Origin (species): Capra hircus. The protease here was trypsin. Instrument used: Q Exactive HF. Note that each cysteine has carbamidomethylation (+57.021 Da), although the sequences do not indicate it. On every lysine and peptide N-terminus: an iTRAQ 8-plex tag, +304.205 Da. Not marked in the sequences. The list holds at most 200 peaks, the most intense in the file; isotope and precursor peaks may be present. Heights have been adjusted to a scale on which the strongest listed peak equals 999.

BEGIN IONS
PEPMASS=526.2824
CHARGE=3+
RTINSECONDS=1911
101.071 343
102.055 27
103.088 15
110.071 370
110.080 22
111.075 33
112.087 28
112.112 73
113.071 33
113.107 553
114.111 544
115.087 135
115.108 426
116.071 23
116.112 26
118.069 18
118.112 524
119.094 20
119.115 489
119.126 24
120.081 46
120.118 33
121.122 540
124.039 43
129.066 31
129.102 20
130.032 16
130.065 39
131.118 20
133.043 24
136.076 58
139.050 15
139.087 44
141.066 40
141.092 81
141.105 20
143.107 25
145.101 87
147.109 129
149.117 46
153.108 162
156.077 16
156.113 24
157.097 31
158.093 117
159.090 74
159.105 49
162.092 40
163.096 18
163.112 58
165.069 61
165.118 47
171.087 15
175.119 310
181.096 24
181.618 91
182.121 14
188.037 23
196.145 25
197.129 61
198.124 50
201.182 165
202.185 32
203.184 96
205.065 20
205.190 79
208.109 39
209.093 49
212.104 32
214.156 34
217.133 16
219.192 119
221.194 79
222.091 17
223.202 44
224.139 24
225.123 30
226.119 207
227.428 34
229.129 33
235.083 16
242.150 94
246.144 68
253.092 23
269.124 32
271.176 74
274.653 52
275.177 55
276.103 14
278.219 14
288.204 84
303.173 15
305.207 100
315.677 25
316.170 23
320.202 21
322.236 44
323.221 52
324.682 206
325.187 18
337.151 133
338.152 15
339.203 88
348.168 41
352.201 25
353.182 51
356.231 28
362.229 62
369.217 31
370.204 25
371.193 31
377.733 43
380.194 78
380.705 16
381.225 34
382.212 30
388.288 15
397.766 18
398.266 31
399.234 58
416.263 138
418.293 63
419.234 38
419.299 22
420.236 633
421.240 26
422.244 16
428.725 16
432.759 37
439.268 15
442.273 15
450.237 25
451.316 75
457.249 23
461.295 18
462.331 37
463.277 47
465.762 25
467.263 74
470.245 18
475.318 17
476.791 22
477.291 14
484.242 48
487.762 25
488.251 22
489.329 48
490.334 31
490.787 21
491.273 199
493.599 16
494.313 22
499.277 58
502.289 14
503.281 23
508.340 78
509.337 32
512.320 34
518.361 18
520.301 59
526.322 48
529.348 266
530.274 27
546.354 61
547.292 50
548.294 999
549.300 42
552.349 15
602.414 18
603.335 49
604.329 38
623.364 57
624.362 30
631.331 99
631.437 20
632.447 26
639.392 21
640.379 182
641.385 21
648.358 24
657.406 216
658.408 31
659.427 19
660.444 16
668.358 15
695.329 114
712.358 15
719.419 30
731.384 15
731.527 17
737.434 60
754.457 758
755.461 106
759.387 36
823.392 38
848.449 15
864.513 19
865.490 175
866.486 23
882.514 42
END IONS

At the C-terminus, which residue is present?
Residue: arginine (R).

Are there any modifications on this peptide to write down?
Yes. Modification list: oxidation on M4.

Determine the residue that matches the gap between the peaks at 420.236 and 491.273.
The gap is 71.037, which matches alanine (A), residue mass 71.037.

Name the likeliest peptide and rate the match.
- DAGM(+15.99)QPQLQIR (99%)

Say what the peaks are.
[(548.294, "b3"), (754.457, "y6"), (420.236, "b1"), (113.107, "reporter"), (114.111, "reporter"), (121.122, "reporter"), (118.112, "reporter"), (119.115, "reporter"), (115.108, "reporter"), (101.071, "imm Q"), (175.119, "y1"), (529.348, "y4"), (657.406, "y5"), (226.119, "int QP"), (491.273, "b2"), (640.379, "y5-NH3"), (865.490, "y7-NH3"), (416.263, "y3"), (158.093, "y1-NH3"), (695.329, "b4"), (755.461, "y6 iso1"), (631.331, "b4-CH4SO"), (242.150, "int QL"), (339.203, "int PQL"), (288.204, "y2"), (271.176, "y2-NH3"), (467.263, "int QPQL"), (737.434, "y6-NH3"), (520.301, "a3"), (399.234, "y3-NH3"), (198.124, "int QP-CO"), (463.277, "a2"), (377.733, "y6^2"), (882.514, "y7"), (549.300, "b3 iso1"), (823.392, "b5"), (512.320, "y4-NH3"), (214.156, "int QL-CO"), (120.118, "reporter"), (658.408, "y5 iso1"), (129.066, "int AG"), (369.217, "y6-NH3^2"), (112.087, "imm R-NH3"), (421.240, "b1 iso1"), (116.112, "reporter"), (866.486, "y7-NH3 iso1"), (641.385, "y5-NH3 iso1"), (205.065, "int GM(+15.99)"), (276.103, "int M(+15.99)Q")]

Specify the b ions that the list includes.
b1, b2, b3, b4 and b5.

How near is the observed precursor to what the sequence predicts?
Theoretical m/z 526.2855; mass error -5.8 ppm.

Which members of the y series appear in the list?
y1, y2, y3, y4, y5, y6 and y7.

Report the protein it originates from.
Hypoxia up-regulated protein 1 (A0A8C2R972), residues 303 to 313; the same sequence is also encoded elsewhere (other genes: 6).